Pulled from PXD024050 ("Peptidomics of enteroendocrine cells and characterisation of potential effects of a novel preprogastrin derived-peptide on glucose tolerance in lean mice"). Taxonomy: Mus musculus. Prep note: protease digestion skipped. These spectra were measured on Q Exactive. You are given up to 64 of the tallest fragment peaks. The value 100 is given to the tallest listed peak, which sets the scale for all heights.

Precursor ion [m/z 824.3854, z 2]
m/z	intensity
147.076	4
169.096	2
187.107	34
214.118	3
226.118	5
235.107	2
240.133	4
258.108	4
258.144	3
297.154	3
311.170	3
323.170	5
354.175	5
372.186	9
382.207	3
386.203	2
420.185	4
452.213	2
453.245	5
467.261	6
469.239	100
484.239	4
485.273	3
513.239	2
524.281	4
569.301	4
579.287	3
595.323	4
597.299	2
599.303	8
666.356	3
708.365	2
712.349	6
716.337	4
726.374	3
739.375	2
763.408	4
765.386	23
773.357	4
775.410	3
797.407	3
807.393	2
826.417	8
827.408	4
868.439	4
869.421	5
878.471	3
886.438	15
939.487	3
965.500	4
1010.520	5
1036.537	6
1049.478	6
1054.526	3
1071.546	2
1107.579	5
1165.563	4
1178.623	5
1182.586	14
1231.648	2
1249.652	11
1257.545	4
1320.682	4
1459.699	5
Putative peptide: AATAAVGGSAGEQEGAMVA
Posterior probability: 0.60
Also possible: other, probability 0.40
Precursor neutral mass: 1646.756 Da
Peaks accounted for:
| m/z | ion |
|---|---|
| 226.118 | b3-18 |
| 297.154 | b4-18 |
| 386.203 | b5 |
| 467.261 | b6-18 |
| 485.273 | b6 |
| 524.281 | b7-18 |
| 599.303 | b8 |
| 739.375 | b10-18 |
| 1049.478 | y11 |
Probable second peptide in the scan: AAAAPAAAATTAAPAAAAAPA, 2+, precursor 824.94. Ions: y2 187.107, b3 214.118, y3 258.144, b5 382.207, b6 453.245, b8 595.323, b9 666.356, b12 939.487, b13 1010.520, b14 1107.579, b15 1178.623, b16 1249.652, b17 1320.682